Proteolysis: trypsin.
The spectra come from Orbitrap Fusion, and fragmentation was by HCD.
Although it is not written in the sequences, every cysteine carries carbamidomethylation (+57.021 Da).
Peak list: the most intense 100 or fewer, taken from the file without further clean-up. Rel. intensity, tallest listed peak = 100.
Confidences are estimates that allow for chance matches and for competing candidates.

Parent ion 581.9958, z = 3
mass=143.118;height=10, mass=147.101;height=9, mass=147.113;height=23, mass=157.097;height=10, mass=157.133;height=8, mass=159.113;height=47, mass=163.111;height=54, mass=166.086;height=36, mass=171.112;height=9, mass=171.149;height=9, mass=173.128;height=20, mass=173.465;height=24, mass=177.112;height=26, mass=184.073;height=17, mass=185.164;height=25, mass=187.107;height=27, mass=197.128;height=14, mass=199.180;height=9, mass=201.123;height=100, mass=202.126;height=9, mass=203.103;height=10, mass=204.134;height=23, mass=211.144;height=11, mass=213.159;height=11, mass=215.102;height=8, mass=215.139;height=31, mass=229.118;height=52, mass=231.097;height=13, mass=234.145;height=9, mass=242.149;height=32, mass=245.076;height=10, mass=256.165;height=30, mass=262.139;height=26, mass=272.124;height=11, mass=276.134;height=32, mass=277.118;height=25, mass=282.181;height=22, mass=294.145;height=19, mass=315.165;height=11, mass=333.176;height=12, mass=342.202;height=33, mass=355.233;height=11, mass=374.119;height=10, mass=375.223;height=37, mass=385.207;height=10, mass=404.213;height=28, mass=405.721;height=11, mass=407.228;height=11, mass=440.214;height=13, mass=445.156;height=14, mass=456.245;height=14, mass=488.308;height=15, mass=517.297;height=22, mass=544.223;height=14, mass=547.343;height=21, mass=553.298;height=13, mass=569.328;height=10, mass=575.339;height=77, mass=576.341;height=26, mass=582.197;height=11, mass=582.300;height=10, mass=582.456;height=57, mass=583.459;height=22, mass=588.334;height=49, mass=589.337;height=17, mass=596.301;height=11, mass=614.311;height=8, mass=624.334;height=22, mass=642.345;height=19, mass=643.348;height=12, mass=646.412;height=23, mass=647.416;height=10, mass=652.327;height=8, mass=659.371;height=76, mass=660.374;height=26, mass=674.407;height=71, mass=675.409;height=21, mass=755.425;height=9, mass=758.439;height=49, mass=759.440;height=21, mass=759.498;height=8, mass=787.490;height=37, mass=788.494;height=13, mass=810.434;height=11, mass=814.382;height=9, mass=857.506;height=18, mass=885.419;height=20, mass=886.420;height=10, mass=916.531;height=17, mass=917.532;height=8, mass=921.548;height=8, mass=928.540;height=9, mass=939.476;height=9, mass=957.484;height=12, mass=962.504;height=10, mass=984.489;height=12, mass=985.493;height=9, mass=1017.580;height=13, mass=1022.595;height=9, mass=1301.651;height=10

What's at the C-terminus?
The residue is lysine (K).

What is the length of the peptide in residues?
It has 17 residues.

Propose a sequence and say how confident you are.
VGVVDGSLTELVSILDK
ID confidence: very high, 99%

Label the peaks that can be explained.
147.113 y1, 157.097 b2, 256.165 b3, 262.139 y2, 272.124 internal-VDG, 342.202 internal-ELV, 355.233 b4, 375.223 y3, 488.308 y4, 575.339 y5, 576.341 y5 M+1, 596.301 b7-H2O, 614.311 b7, 674.407 y6, 675.409 y6 M+1, 787.490 y7, 788.494 y7 M+1, 810.434 b9-H2O, 916.531 y8, 917.532 y8 M+1, 939.476 b10-H2O, 957.484 b10, 1017.580 y9

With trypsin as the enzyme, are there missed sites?
None.